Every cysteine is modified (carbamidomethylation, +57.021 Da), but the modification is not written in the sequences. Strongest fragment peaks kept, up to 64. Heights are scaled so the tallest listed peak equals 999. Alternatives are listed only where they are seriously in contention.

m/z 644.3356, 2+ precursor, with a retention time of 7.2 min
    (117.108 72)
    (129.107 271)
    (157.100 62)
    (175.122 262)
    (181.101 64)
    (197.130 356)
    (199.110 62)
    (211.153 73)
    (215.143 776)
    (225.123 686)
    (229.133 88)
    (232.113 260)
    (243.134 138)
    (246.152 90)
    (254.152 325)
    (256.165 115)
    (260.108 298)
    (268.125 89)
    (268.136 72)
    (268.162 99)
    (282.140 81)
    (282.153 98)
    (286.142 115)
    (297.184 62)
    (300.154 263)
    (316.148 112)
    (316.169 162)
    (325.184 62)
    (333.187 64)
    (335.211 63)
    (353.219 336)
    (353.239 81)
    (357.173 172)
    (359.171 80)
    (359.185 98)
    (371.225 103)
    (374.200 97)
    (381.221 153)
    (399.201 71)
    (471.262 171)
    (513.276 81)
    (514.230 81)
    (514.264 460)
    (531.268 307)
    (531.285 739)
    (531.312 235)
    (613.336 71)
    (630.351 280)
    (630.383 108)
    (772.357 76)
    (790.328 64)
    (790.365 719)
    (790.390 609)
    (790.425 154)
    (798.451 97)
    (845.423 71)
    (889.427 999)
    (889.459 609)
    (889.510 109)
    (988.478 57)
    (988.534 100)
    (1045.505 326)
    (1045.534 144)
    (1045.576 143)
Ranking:
* ELGVVCVPTSAR: very high, 99%
Share of listed intensity explained: 57%
Backbone bonds with an ion: 9 of 11
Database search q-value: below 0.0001
From protein: Fe(2+) transporter FeoB (feoB, O25396)
Location: 136-147
Neutral mass: 1286.657 Da
Order not shown by the fragments: E1-L2, P8-T9
Peaks accounted for: 215.143 [a2] | 531.285 [y5] | 225.123 [b2-18] | 790.390 [y7] | 889.459 [y8] | 514.264 [y5-17] | 197.130 [internal VP] | 260.108 [internal VC] | 630.351 [y6] | 300.154 [b3] | 175.122 [y1] | 232.113 [internal VC-28] | 357.173 [internal PTSA] | 316.169 [y3-17] | 381.221 [b4-18] | 1045.534 [y10] | 243.134 [b2] | 256.165 [internal GVV] | 286.142 [internal PTS] | 988.534 [y9] | 246.152 [y2] | 268.125 [internal PTS-18] | 229.133 [y2-17] | 282.140 [b3-18] | 513.276 [y5-18] | 359.171 [internal VVC] | 772.357 [y7-18] | 613.336 [y6-17] | 333.187 [y3] | 157.100 [internal GV] | 199.110 [internal PT]

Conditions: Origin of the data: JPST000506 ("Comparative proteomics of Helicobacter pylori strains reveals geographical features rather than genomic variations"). Sample conditions: organism: Helicobacter pylori. The peptides come from proteins digested with trypsin.